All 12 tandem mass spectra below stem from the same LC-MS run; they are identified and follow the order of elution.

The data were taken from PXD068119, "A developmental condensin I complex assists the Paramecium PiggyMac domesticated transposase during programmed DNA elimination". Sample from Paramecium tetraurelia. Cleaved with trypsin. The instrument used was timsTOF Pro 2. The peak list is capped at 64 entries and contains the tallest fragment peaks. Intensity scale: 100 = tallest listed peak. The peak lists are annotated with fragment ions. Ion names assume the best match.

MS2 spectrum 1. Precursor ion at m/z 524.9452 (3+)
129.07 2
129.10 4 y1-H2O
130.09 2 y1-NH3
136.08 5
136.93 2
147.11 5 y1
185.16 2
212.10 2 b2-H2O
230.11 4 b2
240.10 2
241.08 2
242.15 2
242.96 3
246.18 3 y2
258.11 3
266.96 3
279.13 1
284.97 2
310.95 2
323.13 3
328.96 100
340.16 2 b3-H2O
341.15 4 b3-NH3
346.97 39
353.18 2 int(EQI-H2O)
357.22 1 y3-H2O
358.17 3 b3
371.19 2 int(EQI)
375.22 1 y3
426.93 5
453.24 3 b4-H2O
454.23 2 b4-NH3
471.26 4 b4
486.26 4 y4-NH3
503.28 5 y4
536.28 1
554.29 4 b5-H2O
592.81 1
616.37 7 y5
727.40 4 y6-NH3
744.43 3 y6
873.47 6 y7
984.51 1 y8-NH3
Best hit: QTQLTQEQIQEVK 99%
Mods: none
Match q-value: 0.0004

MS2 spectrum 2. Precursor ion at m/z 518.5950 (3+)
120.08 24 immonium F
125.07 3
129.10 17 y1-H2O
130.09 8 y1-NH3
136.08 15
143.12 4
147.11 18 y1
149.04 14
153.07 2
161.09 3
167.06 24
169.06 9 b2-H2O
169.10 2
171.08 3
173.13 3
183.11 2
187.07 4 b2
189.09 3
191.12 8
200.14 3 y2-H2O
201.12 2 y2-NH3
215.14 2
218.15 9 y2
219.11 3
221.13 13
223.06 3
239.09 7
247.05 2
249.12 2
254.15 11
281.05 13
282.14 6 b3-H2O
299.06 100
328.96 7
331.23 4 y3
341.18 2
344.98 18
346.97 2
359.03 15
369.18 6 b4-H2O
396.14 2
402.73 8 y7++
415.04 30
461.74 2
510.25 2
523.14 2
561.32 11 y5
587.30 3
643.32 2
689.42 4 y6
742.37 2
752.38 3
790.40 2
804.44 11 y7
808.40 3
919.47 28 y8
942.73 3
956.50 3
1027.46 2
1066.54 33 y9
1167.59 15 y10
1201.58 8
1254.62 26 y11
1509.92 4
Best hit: EGLSTFDDKTELAK 99%
Mods: none
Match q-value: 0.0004

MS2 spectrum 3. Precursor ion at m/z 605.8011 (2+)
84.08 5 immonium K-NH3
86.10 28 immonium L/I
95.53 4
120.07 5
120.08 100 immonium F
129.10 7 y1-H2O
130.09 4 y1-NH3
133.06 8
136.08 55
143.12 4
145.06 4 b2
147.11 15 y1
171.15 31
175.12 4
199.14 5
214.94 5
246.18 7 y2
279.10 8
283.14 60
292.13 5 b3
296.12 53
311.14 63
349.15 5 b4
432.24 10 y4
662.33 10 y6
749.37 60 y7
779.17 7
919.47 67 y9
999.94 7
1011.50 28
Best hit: SGFGLSTEGEVK 99%
Mods: none
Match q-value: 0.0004

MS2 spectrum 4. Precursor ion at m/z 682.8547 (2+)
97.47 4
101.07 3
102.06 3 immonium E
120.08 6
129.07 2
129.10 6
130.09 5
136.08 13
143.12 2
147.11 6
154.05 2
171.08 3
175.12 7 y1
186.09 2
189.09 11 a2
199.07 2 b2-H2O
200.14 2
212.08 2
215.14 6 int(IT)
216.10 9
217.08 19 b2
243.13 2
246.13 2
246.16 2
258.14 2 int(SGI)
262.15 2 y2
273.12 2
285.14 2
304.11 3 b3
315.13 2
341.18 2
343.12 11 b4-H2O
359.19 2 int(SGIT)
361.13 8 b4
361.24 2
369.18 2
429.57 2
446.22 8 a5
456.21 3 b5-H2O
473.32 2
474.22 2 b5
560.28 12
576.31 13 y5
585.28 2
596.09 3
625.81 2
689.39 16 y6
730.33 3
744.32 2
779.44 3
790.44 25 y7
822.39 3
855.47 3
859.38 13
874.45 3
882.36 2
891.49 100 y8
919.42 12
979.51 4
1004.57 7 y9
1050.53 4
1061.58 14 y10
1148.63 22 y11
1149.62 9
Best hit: SESGITTINSLSR 99%
Mods: none
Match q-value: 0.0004

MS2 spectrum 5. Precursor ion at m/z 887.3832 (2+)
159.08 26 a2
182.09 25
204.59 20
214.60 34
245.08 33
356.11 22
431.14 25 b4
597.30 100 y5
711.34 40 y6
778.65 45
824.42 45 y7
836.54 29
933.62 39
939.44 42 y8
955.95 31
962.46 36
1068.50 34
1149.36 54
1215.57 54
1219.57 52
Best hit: DAEDEFQDLNPSEHK 90%
Mods: none
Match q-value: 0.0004

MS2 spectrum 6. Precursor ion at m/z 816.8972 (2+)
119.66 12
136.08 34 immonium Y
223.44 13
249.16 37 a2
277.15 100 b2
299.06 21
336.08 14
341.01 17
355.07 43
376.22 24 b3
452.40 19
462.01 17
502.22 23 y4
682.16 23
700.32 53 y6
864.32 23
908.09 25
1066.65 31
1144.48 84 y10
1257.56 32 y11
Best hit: YLVIDNTNPTPDDR 90%
Mods: none
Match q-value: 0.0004

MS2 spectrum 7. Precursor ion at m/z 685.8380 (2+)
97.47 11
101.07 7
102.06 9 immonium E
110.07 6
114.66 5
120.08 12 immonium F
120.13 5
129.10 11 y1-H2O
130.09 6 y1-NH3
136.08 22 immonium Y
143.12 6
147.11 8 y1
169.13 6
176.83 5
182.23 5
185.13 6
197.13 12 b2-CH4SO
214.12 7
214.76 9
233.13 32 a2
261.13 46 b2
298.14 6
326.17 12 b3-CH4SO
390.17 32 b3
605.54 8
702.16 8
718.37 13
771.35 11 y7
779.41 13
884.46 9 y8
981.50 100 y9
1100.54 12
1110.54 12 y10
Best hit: M[Oxidation]LEPLGEGAYFK 90%
Mods: oxidation on M1
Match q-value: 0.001

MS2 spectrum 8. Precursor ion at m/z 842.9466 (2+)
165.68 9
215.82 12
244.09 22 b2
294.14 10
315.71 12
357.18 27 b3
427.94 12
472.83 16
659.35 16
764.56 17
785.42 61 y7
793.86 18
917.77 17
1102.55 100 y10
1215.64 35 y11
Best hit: ENLLISTEPTQLGNR 90%
Mods: none
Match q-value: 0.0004

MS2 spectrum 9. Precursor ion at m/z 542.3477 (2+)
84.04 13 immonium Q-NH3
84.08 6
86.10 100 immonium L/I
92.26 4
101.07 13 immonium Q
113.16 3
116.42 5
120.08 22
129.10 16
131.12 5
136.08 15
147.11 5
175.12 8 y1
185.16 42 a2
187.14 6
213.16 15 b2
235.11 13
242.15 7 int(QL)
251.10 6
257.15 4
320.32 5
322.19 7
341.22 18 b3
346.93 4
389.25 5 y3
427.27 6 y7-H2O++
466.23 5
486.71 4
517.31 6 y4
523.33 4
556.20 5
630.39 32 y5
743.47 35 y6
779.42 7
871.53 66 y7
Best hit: LVQLLQTLR 99%
Mods: none
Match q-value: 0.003

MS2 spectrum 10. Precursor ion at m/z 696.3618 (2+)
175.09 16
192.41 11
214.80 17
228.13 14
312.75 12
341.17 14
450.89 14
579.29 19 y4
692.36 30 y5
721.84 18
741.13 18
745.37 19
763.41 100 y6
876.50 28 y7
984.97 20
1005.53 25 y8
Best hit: LSDAEIALEQFR 90%
Mods: none
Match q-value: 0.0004

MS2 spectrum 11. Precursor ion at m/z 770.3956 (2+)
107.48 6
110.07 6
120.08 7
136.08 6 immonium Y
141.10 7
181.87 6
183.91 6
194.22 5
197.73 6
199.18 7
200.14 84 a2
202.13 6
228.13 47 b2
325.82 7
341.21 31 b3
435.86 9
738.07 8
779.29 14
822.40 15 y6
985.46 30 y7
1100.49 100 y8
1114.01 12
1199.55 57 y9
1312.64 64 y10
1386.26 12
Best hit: NILVDYENLQYR 90%
Mods: none
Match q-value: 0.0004

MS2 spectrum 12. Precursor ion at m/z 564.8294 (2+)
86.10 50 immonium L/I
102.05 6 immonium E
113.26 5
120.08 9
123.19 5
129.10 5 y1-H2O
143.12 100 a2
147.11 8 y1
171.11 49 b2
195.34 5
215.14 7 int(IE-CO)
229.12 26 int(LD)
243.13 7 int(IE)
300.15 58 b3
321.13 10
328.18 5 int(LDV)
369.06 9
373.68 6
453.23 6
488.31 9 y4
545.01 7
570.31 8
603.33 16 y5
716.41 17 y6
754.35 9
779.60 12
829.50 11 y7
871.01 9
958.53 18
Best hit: GIELLDVIEK 99%
Mods: none
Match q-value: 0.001